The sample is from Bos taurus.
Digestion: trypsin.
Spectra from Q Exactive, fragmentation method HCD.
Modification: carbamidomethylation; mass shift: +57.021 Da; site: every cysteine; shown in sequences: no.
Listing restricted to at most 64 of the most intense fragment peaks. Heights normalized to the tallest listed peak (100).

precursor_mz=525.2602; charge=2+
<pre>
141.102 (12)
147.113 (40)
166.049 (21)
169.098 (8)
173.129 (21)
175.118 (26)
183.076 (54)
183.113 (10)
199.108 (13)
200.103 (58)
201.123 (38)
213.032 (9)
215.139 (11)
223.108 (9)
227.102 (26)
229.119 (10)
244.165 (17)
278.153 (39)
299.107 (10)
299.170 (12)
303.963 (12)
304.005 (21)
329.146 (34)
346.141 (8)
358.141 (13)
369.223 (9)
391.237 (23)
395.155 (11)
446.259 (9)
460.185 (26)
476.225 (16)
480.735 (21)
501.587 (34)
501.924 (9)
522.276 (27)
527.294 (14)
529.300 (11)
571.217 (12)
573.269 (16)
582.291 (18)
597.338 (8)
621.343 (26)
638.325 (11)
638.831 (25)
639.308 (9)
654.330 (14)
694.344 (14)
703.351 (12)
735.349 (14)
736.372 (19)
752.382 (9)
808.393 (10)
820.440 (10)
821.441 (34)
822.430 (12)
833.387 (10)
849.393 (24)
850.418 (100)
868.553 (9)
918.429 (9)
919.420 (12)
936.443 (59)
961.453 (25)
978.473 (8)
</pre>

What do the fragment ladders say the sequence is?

For the precursor at m/z 525.2602 in charge state 2+, the neutral mass is 1048.506 Da.

y ions: C-terminus first, starting mass water plus a proton (19.018):
y1 147.113: +128.095 = K
y2 278.153: +131.040 = M
y3 391.237: +113.084 = L/I
y4 522.276: +131.039 = M
y5 621.343: +99.067 = V
y6 736.372: +115.029 = D
y7 850.418: +114.046 = N
y8 978.473: +128.055 = Q
Last y -> MH+ (whole peptide): 71.04 = A

Match: AQNDVMIMK, calculated mass 1048.505 Da. The ladders do not distinguish L from I.

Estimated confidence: near certain
What each peak is: y1 147.11 | b2-NH3 183.08 | b2 200.10 | y2 278.15 | int. NDV 329.15 | int. DVM 346.14 | y3 391.24 | int. NDVM 460.19 | y8-H2O++ 480.74 | y4 522.28 | y5 621.34 | y6 736.37 | y7-NH3 833.39 | y7 850.42 | y8-NH3 961.45 | y8 978.47